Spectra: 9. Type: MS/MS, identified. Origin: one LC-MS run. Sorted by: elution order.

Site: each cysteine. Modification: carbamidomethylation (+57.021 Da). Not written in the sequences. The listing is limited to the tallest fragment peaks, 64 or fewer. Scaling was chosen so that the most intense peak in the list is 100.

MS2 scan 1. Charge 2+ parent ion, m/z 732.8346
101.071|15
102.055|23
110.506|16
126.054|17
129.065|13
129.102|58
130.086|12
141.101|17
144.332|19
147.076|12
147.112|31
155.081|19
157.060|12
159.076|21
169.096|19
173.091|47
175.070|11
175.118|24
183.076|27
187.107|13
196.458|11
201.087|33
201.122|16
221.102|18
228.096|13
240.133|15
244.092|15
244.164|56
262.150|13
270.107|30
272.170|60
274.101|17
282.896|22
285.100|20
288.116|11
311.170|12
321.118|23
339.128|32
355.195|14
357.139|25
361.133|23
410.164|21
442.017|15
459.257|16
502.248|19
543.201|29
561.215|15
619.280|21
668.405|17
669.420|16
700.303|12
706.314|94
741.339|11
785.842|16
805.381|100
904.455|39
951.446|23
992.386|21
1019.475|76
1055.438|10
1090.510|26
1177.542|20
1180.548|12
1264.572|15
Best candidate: EASSADVVSCSQPK
How sure: confident
Interpreted peaks:
mz,ion
101.071,immonium Q
102.055,a(1)
129.102,y(1)-H2O
130.086,y(1)-NH3
147.076,internal SS-CO
147.112,y(1)
157.060,internal SS-H2O
159.076,internal AS
169.096,internal VS-H2O
173.091,a(2)
175.070,internal SS
183.076,b(2)-H2O
187.107,internal VS
201.087,b(2)
244.164,y(2)
270.107,b(3)-H2O
274.101,internal SAD
288.116,b(3)
355.195,y(3)-NH3
357.139,b(4)-H2O
361.133,internal SSAD
459.257,y(4)
543.201,b(6)-H2O
561.215,b(6)
619.280,y(5)
706.314,y(6)
741.339,b(8)-H2O
805.381,y(7)
904.455,y(8)
1019.475,y(9)
1090.510,y(10)
1177.542,y(11)
1264.572,y(12)

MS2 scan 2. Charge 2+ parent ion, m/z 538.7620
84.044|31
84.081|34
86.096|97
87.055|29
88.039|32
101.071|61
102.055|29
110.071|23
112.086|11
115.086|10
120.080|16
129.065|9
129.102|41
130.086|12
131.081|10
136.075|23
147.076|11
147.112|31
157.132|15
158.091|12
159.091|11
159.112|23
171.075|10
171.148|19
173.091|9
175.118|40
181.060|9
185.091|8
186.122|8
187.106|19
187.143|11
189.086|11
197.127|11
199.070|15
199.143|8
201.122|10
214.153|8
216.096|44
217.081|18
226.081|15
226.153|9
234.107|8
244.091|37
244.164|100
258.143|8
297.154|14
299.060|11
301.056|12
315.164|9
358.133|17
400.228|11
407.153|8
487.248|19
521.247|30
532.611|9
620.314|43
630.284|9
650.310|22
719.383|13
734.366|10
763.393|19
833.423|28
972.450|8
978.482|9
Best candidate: NENVVSQMR
How sure: confident
Interpreted peaks:
mz,ion
84.044,immonium E-H2O
87.055,a(1)
101.071,immonium Q
102.055,immonium E
112.086,immonium R-NH3
158.091,y(1)-NH3
175.118,y(1)
216.096,a(2)
226.081,b(2)-H2O
244.091,b(2)
297.154,internal VSQ-H2O
315.164,internal VSQ
358.133,b(3)
521.247,y(4)
620.314,y(5)
719.383,y(6)
833.423,y(7)

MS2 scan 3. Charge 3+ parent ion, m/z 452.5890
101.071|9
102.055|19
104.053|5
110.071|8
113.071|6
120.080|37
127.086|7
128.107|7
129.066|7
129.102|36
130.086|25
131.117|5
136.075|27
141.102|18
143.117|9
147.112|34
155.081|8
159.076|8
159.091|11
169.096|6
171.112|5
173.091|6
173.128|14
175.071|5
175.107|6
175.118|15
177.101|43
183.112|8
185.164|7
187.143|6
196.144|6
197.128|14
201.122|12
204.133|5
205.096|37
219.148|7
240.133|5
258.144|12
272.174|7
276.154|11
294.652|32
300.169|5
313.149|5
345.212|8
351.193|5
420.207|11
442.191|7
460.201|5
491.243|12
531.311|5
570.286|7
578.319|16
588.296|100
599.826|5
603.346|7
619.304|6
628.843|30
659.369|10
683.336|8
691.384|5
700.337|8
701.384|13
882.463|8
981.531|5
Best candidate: VTIRGPVEEVEK
How sure: probable
Interpreted peaks:
mz,ion
102.055,immonium E
129.102,y(1)-H2O
130.086,y(1)-NH3
147.112,y(1)
173.128,a(2)
183.112,b(2)-H2O
201.122,b(2)
258.144,y(2)-H2O
276.154,y(2)
578.319,y(10)²⁺
628.843,y(11)²⁺
981.531,b(9)

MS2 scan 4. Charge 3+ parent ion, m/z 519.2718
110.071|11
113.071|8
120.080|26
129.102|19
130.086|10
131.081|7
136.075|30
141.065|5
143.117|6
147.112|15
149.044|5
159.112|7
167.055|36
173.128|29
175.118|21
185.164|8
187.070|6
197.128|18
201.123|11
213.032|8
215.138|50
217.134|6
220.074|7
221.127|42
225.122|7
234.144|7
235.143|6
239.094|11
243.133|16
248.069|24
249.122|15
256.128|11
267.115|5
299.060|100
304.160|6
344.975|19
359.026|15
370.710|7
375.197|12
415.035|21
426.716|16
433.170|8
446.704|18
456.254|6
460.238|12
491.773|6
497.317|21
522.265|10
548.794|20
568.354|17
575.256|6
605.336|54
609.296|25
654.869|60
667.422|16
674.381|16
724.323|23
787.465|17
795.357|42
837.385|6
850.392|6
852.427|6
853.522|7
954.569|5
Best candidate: SCVLNLEQRPSPR
How sure: confident
Interpreted peaks:
mz,ion
175.118,y(1)
220.074,a(2)
248.069,b(2)
370.710,y(6)²⁺
426.716,y(7)-NH3²⁺
456.254,y(4)
491.773,y(8)²⁺
548.794,y(9)²⁺
605.336,y(10)²⁺
654.869,y(11)²⁺
852.427,y(7)-NH3

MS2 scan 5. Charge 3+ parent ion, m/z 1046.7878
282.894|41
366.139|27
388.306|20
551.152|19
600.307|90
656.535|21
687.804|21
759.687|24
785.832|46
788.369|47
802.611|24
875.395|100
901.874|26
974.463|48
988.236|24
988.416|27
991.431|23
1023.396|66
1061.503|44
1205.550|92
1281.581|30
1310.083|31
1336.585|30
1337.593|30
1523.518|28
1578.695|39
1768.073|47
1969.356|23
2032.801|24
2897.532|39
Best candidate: YDDQSEERPPSNAANQMGSSVSGMPAAEGR
How sure: probable
Interpreted peaks:
mz,ion
600.307,y(6)
788.369,y(8)
875.395,y(9)
901.874,b(16)²⁺
974.463,y(10)
1023.396,b(8)
1061.503,y(11)
1205.550,y(13)
1336.585,y(14)
1337.593,y(14) 13C
1578.695,y(16)

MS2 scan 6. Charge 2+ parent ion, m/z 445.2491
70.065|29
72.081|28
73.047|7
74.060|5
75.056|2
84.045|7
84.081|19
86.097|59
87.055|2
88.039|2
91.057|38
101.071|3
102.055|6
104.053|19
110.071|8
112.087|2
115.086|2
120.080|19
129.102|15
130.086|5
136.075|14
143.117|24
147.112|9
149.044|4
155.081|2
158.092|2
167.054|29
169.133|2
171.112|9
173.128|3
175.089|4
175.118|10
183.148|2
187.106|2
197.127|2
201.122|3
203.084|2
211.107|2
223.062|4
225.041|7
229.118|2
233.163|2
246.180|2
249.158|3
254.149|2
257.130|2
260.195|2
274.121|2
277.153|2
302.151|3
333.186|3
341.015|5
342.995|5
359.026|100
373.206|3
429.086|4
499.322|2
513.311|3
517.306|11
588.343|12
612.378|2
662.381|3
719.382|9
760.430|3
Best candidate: GIMAALSAR
How sure: confident
Interpreted peaks:
mz,ion
86.097,immonium L/I
104.053,immonium M
112.087,immonium R-NH3
143.117,a(2)
158.092,y(1)-NH3
171.112,b(2)
175.118,y(1)
274.121,internal MAA
302.151,b(3)
333.186,y(3)
517.306,y(5)
588.343,y(6)
719.382,y(7)

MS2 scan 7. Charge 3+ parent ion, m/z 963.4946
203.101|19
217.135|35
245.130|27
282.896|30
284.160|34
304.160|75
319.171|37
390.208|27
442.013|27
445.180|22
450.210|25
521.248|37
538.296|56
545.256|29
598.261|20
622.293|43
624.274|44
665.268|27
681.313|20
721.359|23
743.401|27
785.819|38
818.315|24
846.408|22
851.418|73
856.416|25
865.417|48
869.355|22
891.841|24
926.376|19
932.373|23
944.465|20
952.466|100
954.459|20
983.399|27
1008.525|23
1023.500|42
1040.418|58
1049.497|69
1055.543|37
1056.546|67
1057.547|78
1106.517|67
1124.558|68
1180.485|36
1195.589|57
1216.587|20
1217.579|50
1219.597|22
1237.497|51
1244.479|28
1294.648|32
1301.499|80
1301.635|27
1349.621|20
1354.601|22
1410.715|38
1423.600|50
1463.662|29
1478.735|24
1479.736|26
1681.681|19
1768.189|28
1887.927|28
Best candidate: TTVNEQSIKPSGPAPSVATATGLVYDER
How sure: probable
Interpreted peaks:
mz,ion
203.101,b(2)
284.160,b(3)-H2O
304.160,y(2)
545.256,b(5)
681.313,y(5)
851.418,y(7)
944.465,y(19)²⁺
952.466,y(8)
1008.525,y(20)²⁺
1023.500,y(9)
1056.546,y(21)-NH3²⁺
1124.558,y(10)
1195.589,y(11)
1294.648,y(12)
1410.715,b(14)
1478.735,y(14)
1479.736,y(14) 13C
1887.927,y(19)

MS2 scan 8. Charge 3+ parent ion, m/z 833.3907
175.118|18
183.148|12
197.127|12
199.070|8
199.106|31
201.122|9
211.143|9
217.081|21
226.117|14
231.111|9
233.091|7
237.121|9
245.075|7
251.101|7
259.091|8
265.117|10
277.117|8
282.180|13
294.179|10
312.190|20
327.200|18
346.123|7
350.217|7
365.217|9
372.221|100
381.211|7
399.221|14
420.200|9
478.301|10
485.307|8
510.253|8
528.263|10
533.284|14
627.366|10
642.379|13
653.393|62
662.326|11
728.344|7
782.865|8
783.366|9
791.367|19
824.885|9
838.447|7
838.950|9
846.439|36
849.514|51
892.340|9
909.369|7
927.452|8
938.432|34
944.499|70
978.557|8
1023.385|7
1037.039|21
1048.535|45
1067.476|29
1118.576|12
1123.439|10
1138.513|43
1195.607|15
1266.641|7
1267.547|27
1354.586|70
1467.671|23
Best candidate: QFFEENNMTYSEEPVPAIPGAK
How sure: probable
Interpreted peaks:
mz,ion
201.122,y(2)-NH3
226.117,internal PGA
282.180,internal PAI
294.179,internal PVP
327.200,y(7)²⁺
346.123,internal SEE
365.217,internal PVPA
372.221,y(4)
478.301,internal PVPAI
485.307,y(5)
653.393,y(7)
849.514,y(9)
892.340,b(7)-NH3
909.369,b(7)
978.557,y(10)
1023.385,b(8)-NH3
1123.439,b(9)-H2O

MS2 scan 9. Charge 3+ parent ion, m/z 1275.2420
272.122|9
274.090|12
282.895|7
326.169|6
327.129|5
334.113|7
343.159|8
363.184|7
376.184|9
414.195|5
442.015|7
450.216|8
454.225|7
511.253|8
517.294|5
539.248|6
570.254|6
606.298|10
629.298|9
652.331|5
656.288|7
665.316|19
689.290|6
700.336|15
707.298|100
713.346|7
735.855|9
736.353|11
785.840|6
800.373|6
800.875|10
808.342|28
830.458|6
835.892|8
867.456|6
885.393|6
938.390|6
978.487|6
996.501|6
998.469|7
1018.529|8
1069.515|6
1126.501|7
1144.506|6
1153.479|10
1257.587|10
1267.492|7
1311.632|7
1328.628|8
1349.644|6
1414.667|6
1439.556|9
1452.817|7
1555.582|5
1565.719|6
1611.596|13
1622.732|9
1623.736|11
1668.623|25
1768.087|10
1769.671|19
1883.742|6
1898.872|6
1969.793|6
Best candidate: ASTPLDQSDSAAIAAAEALASLTGGDGDDSQETPCSSEK
How sure: probable
Interpreted peaks:
mz,ion
272.122,internal AAE
326.169,internal PLD
343.159,internal AAAE
363.184,y(3)
450.216,y(4)
454.225,internal PLDQ
656.288,internal PLDQSD
689.290,y(6)-H2O
707.298,y(6)
713.346,b(7)
800.373,b(8)
808.342,y(7)
1126.501,b(12)-H2O
1144.506,b(12)
1257.587,b(13)
1267.492,y(11)
1328.628,b(14)
1439.556,y(13)
1611.596,y(15)
1668.623,y(16)
1769.671,y(17)
1969.793,y(19)

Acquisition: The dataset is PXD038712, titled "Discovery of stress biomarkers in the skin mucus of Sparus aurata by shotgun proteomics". The sample was sourced from Sparus aurata. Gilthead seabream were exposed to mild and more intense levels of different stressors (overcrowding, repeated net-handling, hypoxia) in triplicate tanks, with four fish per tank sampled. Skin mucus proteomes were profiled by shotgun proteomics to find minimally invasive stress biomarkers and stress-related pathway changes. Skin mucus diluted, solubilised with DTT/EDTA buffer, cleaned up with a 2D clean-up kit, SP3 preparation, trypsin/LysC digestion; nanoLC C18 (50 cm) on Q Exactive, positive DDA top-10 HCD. Sample details: material: skin mucus; treatment: hypoxia. Proteins were cut into peptides with trypsin. Note that the instrument was Q Exactive.